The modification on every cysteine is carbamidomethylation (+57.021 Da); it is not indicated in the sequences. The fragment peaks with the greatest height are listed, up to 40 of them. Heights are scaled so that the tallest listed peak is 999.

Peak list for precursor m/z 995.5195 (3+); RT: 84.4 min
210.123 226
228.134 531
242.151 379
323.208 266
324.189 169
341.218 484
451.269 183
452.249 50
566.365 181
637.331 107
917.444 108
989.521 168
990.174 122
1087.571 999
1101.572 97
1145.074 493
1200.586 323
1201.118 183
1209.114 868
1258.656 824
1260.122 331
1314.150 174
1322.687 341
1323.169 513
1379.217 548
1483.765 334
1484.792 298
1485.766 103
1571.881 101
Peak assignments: y7 at 917.444, y9 +AI at 1101.572, y13 at 1483.765, y19++ at 1087.571, y20++ +D at 1145.074, y21++ +Q at 1209.114, y22++ +V at 1258.656, y23++ +Q at 1322.687, y24++ +L at 1379.217, b2 +QV at 228.134, b3 +L at 341.218, y21-NH3++ at 1200.586, y23-NH3++ at 1314.150, b2-H2O at 210.123, b3-H2O at 323.208, b3-NH3 at 324.189, b4-H2O at 451.269, b4-NH3 at 452.249, parent-H2O+++ at 989.521, int. LQ at 242.151
Top hit: QVLQVQDSVFSNRPATIAISYLTYDR
Probability: 90%
Mods: none; Calculated monoisotopic mass: 2983.5403 Da; Precursor mass error: -1.2 ppm; Share of listed intensity explained: 80%; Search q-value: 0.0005; Observed mass: 2983.537 Da; Order taken from the database: Q1-V2, S8-R13, P14-I17, A18-I19, S20-R26

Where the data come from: The sample originates from Arabidopsis thaliana. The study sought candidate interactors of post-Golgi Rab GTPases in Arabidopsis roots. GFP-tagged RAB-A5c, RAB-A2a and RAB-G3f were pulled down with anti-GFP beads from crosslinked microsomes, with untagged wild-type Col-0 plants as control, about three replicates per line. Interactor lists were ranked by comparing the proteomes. Sample conditions: strain: Col-0; material: roots; treatment: naphthyl acetic acid; dose: 5 µM; time: 3 days after treatment (17 days growth); medium: 0.3x Murashige and Skoog, 1% sucrose, liquid; extract: anti-GFP co-immunoprecipitation of crosslinked microsomes. The protease used was trypsin. Note that the instrument was Q Exactive.